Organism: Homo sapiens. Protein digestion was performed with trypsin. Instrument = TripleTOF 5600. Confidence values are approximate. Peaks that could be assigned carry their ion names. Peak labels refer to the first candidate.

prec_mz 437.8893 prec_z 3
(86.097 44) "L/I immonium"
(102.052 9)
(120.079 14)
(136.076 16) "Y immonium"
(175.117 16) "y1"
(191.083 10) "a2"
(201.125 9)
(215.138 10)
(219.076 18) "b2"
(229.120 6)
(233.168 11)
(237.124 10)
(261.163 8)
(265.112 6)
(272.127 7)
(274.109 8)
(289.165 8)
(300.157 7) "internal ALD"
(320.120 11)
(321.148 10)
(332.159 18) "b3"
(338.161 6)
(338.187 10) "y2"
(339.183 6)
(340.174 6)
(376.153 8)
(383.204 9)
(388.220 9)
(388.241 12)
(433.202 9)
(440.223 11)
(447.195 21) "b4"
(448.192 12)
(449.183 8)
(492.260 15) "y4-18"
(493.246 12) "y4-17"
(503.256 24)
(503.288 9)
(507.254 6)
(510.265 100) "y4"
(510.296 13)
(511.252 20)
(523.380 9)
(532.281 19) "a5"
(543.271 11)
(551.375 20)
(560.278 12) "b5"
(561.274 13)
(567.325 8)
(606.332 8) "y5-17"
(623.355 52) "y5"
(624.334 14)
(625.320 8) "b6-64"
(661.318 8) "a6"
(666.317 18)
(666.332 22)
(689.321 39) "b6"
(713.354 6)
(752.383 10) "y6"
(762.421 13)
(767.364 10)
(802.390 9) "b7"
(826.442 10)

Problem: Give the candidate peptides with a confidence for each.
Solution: M[Oxidation]ALDIEIATYR [0.99]

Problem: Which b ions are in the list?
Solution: b2, b3, b4, b5, b6 and b7.

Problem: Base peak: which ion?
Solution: m/z: 510.265 | Ion: y4 | Description: the last 4 residues (ATYR), charge 1+

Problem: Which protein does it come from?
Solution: Vimentin (VIM, P08670), residues 391 to 401; number of other genes with the same peptide: 1.